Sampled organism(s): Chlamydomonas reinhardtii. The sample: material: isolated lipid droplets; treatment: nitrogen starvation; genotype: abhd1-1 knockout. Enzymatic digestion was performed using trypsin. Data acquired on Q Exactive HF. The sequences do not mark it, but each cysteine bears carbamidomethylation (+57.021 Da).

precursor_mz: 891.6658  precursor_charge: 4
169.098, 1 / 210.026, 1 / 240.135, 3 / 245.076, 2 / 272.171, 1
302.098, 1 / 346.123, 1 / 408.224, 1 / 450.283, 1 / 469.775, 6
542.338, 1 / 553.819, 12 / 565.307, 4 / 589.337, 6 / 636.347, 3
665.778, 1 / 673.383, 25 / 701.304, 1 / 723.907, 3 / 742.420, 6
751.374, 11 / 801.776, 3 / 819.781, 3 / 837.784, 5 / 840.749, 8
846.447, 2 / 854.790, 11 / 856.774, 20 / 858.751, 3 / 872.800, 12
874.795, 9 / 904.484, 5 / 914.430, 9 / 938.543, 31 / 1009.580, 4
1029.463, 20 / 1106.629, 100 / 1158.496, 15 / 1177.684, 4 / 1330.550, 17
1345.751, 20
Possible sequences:
- RPPVDADYDEGDADDELDETPAAPAPVAEAAKPR, secure, 99%
Calculated mass: 3562.6336 Da | Error: +0.1 ppm | Share of listed intensity explained: 79% | Organism: Chlamydomonas reinhardtii | Precursor neutral mass: 3562.634 Da | Peptide ends: one end was not made by the enzyme | Order not shown by the fragments: R1-V4, G11-D12, D14-E19, P21-A22, P26-V27, A28-E29, A30-K32, P33-R34
Peaks accounted for: y2 +PR = 272.171, y5 +AAK = 542.338, y7 +AE = 742.420, y9 +PV = 938.543, y9^2 = 469.775, y10 +A = 1009.580, y11 +P = 1106.629, y11^2 = 553.819, y12 +A = 1177.684, y12^2 = 589.337, y14 +PA = 1345.751, y14^2 = 673.383, y15^2 +T = 723.907, b4 = 450.283, b5 +D = 565.307, b6 +A = 636.347, b7 +D = 751.374, b8 +Y = 914.430, b9 +D = 1029.463, b10 +E = 1158.496, b12 +GD = 1330.550, b12^2 = 665.778, b13^2 +A = 701.304, internal PA = 169.098, internal PAA = 240.135, internal DE = 245.076, internal DAD = 302.098, internal DET = 346.123, internal PAAPA = 408.224